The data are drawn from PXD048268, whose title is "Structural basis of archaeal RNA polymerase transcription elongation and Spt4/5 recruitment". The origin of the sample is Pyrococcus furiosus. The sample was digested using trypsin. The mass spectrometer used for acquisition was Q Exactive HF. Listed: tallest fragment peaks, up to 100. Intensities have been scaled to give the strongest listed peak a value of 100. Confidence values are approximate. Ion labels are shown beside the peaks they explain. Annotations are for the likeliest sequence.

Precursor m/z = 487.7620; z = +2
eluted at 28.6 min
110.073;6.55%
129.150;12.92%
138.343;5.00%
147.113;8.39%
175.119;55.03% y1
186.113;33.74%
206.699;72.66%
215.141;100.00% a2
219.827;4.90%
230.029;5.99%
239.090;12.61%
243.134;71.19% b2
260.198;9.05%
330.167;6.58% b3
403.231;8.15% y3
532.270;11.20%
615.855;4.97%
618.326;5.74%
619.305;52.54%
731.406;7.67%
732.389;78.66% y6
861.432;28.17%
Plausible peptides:
#1 EISELVER (confidence 0.30)